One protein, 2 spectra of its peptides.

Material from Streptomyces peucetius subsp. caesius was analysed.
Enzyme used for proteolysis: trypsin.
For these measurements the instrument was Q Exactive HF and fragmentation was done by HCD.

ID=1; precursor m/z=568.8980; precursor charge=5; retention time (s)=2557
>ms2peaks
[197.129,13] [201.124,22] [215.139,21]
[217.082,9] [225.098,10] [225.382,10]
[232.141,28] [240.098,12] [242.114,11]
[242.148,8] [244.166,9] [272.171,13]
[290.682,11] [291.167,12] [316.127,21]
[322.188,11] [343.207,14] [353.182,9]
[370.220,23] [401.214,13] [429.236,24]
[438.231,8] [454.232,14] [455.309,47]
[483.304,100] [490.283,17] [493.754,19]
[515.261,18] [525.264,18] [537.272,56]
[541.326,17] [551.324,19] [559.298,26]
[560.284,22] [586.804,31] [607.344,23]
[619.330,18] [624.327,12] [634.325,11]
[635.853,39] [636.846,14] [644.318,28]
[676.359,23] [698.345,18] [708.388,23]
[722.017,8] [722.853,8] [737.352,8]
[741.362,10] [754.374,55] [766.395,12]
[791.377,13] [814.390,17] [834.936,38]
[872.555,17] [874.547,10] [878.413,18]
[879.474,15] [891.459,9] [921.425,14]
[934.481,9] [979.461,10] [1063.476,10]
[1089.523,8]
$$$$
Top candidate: RVNLPPAPRPDGPWDVSEVSRPGEGR
Probability correct: 0.99
Identified fragments: int. SE 217.08 | y2 232.14 | b5^2 290.68 | int. VSR 343.21 | b3 370.22 | y8^2 429.24 | a4 455.31 | b4 483.30 | y9^2 493.75 | y5 515.26 | y10^2 537.27 | y11^2 586.80 | b11^2 607.34 | b12^2 635.85 | y12^2 644.32 | y19^3 698.35 | y20^3 722.02 | y13^2 737.35 | y7-17 741.36 | y21^3 754.37 | y15^2 814.39 | b15^2 834.94

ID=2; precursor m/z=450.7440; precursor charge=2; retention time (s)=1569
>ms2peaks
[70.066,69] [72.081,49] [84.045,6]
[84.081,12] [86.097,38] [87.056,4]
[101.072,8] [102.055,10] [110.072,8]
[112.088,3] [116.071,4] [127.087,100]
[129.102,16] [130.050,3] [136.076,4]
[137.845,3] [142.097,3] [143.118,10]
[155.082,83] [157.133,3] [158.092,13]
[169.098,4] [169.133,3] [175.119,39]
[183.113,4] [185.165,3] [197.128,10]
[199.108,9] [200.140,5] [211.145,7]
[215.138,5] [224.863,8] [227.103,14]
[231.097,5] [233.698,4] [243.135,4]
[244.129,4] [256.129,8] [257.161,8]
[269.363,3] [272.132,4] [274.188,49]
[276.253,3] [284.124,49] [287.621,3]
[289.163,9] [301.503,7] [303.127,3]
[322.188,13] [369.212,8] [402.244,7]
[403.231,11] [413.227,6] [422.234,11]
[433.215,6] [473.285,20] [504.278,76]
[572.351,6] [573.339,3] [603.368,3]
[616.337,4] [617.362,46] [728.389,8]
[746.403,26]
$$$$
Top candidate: GPEITEVR
Probability correct: 0.99
Identified fragments: immonium P 70.07 | immonium V 72.08 | immonium E-18 84.05 | immonium L/I 86.10 | immonium E 102.06 | immonium R-17 112.09 | a2 127.09 | b2 155.08 | y1-17 158.09 | y1 175.12 | int. IT-18 197.13 | int. PE-28 199.11 | int. IT 215.14 | int. PE 227.10 | int. TE 231.10 | int. EI 243.14 | y4-17^2 244.13 | a3 256.13 | y2-17 257.16 | y2 274.19 | b3 284.12 | y3 403.23 | y7-18^2 413.23 | y7^2 422.23 | y4 504.28 | y5 617.36 | y6-18 728.39 | y6 746.40

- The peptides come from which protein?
  DUF3710 domain-containing protein (OGH68_28015, A0ABY6IG91).

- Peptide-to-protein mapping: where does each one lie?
  RVNLPPAPRPDGPWDVSEVSRPGEGR (38-63), GPEITEVR (248-255).

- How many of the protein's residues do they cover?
  Of the 255 residues in the protein, the peptides cover 34, or 13%.